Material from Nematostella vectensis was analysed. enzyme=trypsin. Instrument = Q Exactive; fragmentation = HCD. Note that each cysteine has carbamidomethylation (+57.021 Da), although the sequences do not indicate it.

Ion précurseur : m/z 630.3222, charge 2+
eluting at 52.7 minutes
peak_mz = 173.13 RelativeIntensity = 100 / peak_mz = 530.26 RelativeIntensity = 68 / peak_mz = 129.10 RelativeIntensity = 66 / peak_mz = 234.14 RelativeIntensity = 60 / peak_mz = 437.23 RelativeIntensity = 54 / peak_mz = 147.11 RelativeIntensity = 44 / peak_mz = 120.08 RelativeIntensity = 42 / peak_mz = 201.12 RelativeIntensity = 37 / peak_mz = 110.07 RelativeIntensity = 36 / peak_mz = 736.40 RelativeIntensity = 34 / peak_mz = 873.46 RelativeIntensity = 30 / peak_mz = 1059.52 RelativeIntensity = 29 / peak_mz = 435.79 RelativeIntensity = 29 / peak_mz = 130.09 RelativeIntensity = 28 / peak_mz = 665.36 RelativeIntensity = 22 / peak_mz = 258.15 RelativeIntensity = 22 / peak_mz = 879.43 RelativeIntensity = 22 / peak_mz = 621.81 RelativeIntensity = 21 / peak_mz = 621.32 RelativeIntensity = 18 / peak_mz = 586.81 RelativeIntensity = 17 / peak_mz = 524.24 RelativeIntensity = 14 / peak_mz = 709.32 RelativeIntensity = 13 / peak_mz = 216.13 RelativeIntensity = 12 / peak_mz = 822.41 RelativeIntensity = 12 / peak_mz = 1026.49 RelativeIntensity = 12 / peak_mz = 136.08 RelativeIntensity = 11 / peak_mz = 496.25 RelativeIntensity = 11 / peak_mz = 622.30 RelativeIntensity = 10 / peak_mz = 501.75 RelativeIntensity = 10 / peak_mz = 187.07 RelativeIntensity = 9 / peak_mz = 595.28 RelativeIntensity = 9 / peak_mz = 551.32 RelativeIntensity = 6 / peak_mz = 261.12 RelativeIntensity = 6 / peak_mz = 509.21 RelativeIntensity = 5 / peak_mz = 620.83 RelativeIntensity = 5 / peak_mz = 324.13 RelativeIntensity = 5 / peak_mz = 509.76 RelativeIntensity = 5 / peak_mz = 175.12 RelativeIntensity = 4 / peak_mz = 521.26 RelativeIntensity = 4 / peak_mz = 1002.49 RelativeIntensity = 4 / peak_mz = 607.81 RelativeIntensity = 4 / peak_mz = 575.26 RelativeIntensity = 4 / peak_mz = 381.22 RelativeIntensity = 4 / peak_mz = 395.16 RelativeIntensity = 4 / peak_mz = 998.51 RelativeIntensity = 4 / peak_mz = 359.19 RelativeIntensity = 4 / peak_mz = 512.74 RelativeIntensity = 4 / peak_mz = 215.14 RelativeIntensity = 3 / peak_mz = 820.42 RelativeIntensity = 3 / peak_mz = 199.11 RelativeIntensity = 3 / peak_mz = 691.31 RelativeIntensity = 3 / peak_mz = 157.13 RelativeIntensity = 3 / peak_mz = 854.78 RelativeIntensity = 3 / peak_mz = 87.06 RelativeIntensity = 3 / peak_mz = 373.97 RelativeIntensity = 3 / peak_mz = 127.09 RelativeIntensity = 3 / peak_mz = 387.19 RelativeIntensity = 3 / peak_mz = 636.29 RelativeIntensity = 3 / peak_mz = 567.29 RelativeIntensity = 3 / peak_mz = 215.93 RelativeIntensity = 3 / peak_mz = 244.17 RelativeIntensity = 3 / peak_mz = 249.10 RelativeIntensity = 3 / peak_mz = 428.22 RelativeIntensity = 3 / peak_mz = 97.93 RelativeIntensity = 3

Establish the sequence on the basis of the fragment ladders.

The 2+ precursor ion, m/z 630.3222, has neutral mass 1258.630 Da.

The y series goes from the C-terminus, and its starting value is water plus a proton (19.018):
y1 147.11: +128.09 = K
y2 234.14: +87.03 = S
y3 381.22: +147.08 = F
y5 551.32: +170.10 = possibly A + V, or G + L/I (order not shown)
y6 665.36: +114.04 = N
y7 736.40: +71.04 = A
y8 873.46: +137.06 = H
y9 1002.49: +129.03 = E
y10 1059.52: +57.03 = G
What is left from the last y ion to MH+: 200.12 = possibly L/I + S, or T + V (order not shown)

From the N-terminus, the b series, with one proton (1.007) as its origin:
b2 201.12: +200.11 = possibly L/I + S, or T + V (order not shown)
b3 258.15: +57.03 = G
b4 387.19: +129.04 = E
b5 524.24: +137.05 = H
b6 595.28: +71.04 = A
b7 709.32: +114.04 = N
b8 822.41: +113.09 = L/I
b9 879.43: +57.02 = G
b10 1026.49: +147.06 = F
Subtracting water and the last b ion from MH+: 215.14 = possibly K + S (order not shown)

Combined: <200.11>GEHANLGFSK. These steps give only the mass of each gap. Read L as L or I.

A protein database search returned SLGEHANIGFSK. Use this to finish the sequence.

200.11 = SL (calculated 200.116)
Whole peptide: calculated 1258.631 Da, measured 1258.630.

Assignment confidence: confident
Ions assigned: 87.06 [N immonium]; 110.07 [H immonium]; 120.08 [F immonium]; 129.10 [y1-H2O]; 130.09 [y1-NH3]; 147.11 [y1]; 173.13 [a2]; 187.07 [GE internal]; 201.12 [b2]; 216.13 [y2-H2O]; 234.14 [y2]; 258.15 [b3]; 324.13 [GEH internal]; 359.19 [a4]; 381.22 [y3]; 387.19 [b4]; 395.16 [GEHA internal]; 428.22 [y8-H2O(2+)]; 437.23 [y8(2+)]; 496.25 [a5]; 501.75 [y9(2+)]; 521.26 [y10-H2O(2+)]; 524.24 [b5]; 530.26 [y10(2+)]; 551.32 [y5]; 567.29 [a6]; 586.81 [y11(2+)]; 595.28 [b6]; 621.32 [prec-H2O(2+)]; 621.81 [prec-NH3(2+)]; 665.36 [y6]; 691.31 [b7-H2O]; 709.32 [b7]; 736.40 [y7]; 822.41 [b8]; 873.46 [y8]; 879.43 [b9]; 998.51 [a10]; 1002.49 [y9]; 1026.49 [b10]; 1059.52 [y10]